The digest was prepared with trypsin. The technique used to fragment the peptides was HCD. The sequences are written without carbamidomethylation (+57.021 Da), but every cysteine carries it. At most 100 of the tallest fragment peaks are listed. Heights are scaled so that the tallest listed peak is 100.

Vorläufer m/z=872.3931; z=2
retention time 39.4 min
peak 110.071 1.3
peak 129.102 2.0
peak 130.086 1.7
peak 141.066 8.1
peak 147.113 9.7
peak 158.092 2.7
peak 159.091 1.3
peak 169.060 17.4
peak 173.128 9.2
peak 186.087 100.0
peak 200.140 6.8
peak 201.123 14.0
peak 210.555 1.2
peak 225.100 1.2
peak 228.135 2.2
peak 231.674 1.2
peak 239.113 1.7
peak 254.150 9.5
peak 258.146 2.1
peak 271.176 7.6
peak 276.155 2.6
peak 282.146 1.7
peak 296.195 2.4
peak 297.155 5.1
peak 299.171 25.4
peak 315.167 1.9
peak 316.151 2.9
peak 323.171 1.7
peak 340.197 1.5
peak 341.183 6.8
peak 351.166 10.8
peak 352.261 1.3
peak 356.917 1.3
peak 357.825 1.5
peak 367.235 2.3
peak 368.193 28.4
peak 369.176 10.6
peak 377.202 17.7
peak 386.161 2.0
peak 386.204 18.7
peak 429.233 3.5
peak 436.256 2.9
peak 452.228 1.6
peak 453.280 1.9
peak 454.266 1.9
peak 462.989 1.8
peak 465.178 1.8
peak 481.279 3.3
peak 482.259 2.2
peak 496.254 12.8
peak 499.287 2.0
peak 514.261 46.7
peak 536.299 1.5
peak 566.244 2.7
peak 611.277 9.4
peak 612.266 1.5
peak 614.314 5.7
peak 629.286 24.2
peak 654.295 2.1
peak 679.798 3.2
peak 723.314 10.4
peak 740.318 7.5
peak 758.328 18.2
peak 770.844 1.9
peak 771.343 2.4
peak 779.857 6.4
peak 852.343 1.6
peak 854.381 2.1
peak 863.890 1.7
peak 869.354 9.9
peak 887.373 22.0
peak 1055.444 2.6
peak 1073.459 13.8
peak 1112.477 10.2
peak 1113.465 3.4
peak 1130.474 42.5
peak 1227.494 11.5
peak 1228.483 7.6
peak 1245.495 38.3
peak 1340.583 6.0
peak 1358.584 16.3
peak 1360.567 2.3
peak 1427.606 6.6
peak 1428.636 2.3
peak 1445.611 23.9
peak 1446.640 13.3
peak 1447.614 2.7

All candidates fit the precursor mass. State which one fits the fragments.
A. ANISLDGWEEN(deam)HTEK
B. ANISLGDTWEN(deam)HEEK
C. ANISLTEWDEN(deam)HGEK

Best fit: A

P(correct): 99%
Explained peaks:
110.07	Imm-H
129.10	y1-H2O
130.09	y1-NH3
147.11	y1
158.09	a2
159.09	Imm-W
169.06	b2-NH3
173.13	internal-IS-CO
186.09	b2
200.14	internal-NI-CO
201.12	internal-IS
228.14	internal-NI
239.11	internal-HT
258.15	y2-H2O
271.18	a3
276.16	y2
282.15	b3-NH3
297.16	internal-NIS-H2O
299.17	b3
315.17	internal-NIS
316.15	internal-SLD
368.19	b4-H2O
369.18	b4-NH3
377.20	y3
386.20	b4
429.23	internal-ISLD
481.28	b5-H2O
482.26	b5-NH3
496.25	y4-H2O
499.29	b5
514.26	y4
611.28	y5-H2O
612.27	y5-NH3
614.31	b6
629.29	y5
679.80	y11^2
723.31	y12^2
740.32	y6-H2O
758.33	y6
770.84	y13-H2O^2
771.34	y13-NH3^2
779.86	y13^2
863.89	p-NH3^2
869.35	y7-H2O
887.37	y7
1055.44	y8-H2O
1073.46	y8
1130.47	y9
1227.49	y10-H2O
1228.48	y10-NH3
1245.50	y10
1340.58	y11-H2O
1358.58	y11
1427.61	y12-H2O
1445.61	y12